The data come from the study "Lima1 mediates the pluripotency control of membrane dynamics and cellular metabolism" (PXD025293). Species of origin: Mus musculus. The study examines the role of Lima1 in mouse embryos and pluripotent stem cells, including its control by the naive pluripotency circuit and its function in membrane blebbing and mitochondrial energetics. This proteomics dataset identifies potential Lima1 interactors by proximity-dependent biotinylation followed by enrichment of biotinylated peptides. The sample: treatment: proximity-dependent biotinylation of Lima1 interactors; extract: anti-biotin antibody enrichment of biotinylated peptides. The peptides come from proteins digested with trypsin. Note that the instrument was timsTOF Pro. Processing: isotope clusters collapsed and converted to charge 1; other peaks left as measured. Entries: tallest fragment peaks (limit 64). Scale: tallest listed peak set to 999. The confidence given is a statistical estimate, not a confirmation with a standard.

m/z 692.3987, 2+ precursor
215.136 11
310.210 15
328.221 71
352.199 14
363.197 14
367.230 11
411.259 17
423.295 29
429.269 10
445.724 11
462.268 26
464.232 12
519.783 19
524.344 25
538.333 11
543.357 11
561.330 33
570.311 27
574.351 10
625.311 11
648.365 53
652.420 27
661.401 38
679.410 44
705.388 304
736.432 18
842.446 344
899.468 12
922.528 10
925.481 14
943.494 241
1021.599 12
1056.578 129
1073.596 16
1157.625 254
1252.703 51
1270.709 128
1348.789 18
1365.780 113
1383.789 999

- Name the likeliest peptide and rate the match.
  ILTLTHGSVVSTR (secure)

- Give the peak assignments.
  1383.79 p; 842.45 y8; 705.39 y7; 1157.63 y11; 943.49 y9; 1056.58 y10; 1270.71 y12; 328.22 b3; 648.37 y6; 1252.70 y12-H2O; 679.41 b6; 661.40 b6-H2O; 561.33 y5; 423.30 b4-H2O; 570.31 y11-H2O++; 462.27 y4; 524.34 b5-H2O; 519.78 y10-H2O++; 736.43 b7; 310.21 b3-H2O; 363.20 y3; 925.48 y9-H2O; 352.20 int LTH; 1021.60 b10; 215.14 int LT; 429.27 int LTLT; 922.53 b9

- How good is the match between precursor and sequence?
  The calculated m/z equals 692.4014; accordingly, the error equals -3.8 ppm.

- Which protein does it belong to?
  Fatty acid-binding protein, heart (Fabp3, P11404), residues 115 to 127.

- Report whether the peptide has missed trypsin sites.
  Zero.

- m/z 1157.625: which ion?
  The peak at m/z 1157.625 belongs to y11, i.e. the last 11 residues (TLTHGSVVSTR), charge 1+.